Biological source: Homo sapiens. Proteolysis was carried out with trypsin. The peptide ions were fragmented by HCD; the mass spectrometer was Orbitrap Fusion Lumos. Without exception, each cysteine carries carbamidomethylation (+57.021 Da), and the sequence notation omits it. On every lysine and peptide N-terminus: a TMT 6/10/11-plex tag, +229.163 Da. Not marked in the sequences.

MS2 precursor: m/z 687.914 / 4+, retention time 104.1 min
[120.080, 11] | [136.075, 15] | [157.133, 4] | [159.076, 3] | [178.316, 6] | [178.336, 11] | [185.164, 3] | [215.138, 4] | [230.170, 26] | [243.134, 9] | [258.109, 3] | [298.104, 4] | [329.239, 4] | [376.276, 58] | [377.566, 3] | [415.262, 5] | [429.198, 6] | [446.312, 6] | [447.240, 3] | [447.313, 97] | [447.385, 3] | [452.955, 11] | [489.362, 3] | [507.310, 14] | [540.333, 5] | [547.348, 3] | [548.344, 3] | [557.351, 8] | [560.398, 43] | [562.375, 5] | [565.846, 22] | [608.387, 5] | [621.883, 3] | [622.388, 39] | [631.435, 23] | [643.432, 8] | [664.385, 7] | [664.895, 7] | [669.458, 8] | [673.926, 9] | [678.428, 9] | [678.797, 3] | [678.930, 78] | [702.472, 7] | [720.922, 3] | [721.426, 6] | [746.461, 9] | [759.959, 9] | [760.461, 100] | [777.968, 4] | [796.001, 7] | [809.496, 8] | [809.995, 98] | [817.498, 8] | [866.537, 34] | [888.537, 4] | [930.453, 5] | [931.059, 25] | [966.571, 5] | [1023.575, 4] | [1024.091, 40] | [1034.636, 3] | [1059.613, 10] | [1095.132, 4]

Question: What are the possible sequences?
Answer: VLDSEKLLYVLEADAAIAK, 99%

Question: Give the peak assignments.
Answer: b9 2+ 760.461, b10 2+ 809.995, y2 447.313, b8 2+ 678.930, y1 376.276, y3 560.398, b14 2+ 1024.091, b7 2+ 622.388, b11 2+ 866.537, intact tag 230.170, b12 2+ 931.059, y4 631.435, b6 2+ 565.846, immonium Y 136.075, b15 2+ 1059.613, int(LE) 243.134, b3 557.351, y6 817.498, y5 702.472, int(LEAD) 429.198, b13 2+ 966.571, int(LE-CO) 215.138, y7 888.537, b1 329.239, b16 2+ 1095.132, int(ADA) 258.109